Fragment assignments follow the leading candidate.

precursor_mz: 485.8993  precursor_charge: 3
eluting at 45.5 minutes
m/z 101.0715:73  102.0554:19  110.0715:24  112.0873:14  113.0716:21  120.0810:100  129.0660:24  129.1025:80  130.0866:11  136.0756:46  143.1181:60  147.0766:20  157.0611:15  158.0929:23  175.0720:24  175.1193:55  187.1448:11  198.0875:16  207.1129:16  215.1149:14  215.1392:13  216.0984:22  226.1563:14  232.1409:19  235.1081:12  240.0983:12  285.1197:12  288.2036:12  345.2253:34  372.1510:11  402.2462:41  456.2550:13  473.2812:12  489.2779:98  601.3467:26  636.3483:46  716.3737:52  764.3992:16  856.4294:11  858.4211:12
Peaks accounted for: 101.07 immonium Q | 112.09 immonium R-17 | 120.08 immonium F | 147.08 a2 | 157.06 b2-18 | 158.09 y1-17 | 175.07 b2 | 175.12 y1 | 198.09 int SQ-18 | 207.11 int FS-28 | 215.11 y2-17 | 216.10 int SQ | 232.14 y2 | 235.11 int FS | 285.12 b3-18 | 345.23 y3 | 372.15 b4-18 | 402.25 y4 | 489.28 y5 | 636.35 y6 | 764.40 y7
Call: SSQSSSQQFSGIGR
Assignment confidence: 99%
Not ruled out: none in contention
Precursor mass error: +0.7 ppm
Share of listed intensity explained: 59%
Bond coverage: 8 of 13
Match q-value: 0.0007
Protein: Probable ATP-dependent RNA helicase DDX17 (DDX17, Q92841)
Position in protein: 671-684
Taxon: Homo sapiens
Neutral mass: 1454.676 Da
Order not fixed by the main ion series: Q3-Q7

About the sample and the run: The study covers Escherichia coli and Homo sapiens. Digestion: trypsin. Fragmented using HCD.